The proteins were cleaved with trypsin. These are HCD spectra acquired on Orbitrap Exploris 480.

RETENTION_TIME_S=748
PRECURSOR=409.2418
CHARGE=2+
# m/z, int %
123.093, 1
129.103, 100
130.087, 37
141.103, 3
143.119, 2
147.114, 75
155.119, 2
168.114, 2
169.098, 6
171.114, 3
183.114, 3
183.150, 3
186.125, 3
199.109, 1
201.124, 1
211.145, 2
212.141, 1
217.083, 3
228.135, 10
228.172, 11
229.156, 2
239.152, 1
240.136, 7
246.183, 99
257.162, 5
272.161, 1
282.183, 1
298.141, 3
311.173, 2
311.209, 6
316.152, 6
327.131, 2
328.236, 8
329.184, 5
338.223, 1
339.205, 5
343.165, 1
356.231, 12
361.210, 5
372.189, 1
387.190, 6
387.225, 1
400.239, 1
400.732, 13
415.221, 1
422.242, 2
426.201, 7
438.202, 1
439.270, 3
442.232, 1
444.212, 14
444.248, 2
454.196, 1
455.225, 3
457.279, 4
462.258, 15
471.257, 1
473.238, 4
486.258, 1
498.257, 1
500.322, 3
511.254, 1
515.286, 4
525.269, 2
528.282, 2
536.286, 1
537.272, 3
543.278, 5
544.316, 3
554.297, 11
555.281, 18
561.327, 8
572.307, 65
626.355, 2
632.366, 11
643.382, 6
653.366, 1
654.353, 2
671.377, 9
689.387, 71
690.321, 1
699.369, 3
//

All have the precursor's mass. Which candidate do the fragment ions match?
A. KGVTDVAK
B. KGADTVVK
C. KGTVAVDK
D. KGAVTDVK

Chosen: D (KGAVTDVK).

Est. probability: 0.99
Ions assigned:
129.103	y_1-H2O+
130.087	y_1-NH3+
143.119	int AV-CO
147.114	y_1+
168.114	b_2-H2O+
169.098	b_2-NH3+
171.114	int AV
183.114	int VT-H2O
186.125	b_2+
201.124	int VT
217.083	int TD
228.135	int GAV
228.172	y_2-H2O+
229.156	y_2-NH3+
239.152	b_3-H2O+
240.136	b_3-NH3+
246.183	y_2+
257.162	b_3+
272.161	y_5-H2O++
298.141	int VTD-H2O
316.152	int VTD
328.236	a_4+
329.184	int GAVT
338.223	b_4-H2O+
339.205	b_4-NH3+
356.231	b_4+
361.210	y_3+
387.190	int AVTD
400.239	parent-H2O++
400.732	parent-NH3++
415.221	int VTDV
439.270	b_5-H2O+
444.248	y_4-H2O+
457.279	b_5+
462.258	y_4+
544.316	a_6+
554.297	b_6-H2O+
555.281	b_6-NH3+
561.327	y_5+
572.307	b_6+
632.366	y_6+
643.382	a_7+
653.366	b_7-H2O+
654.353	b_7-NH3+
671.377	b_7+
689.387	y_7+